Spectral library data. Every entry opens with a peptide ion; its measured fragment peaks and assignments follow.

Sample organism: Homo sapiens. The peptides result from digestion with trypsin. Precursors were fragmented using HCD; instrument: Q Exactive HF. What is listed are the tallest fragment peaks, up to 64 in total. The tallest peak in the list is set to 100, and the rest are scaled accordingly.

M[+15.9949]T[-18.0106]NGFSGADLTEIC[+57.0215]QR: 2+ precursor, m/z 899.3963
120.081 22 F immonium
129.102 10
136.075 10
147.113 7
172.071 15 int NG
175.053 13
175.118 34 y1
185.038 7
199.071 7
203.048 14
203.084 17 a2
213.086 8
231.079 27 b2
263.069 37
269.123 10
270.107 13
278.152 7
286.150 9 y2-NH3
289.096 7 int C[+57.0215]Q
299.080 20
303.176 9 y2
317.091 20
334.106 26
374.112 89
389.181 7
402.142 16 b4
430.137 9
446.180 18 y3-NH3
463.205 31 y3
476.157 6
493.186 7
521.178 17
576.291 32 y4
647.223 6
657.323 9
662.287 8
670.328 7
705.333 21 y5
757.394 9
806.379 31 y6
853.889 11
877.381 15
879.327 43 b9
890.388 13 precursor-H2O 2+
890.887 36 precursor-NH3 2+
919.464 72 y7
936.477 7
937.487 8
1033.536 23
1034.519 53
1036.502 12
1093.458 7 b11
1105.530 16 y9
1162.548 64 y10
1222.494 26 b12
1224.485 9
1231.574 8 y11-H2O
1249.581 100 y11
1335.580 10 b13
1396.646 13 y12
1397.655 14 y12 isotope
1453.671 13 y13
1463.663 16
1567.717 16 y14
Confidence in the match: 90%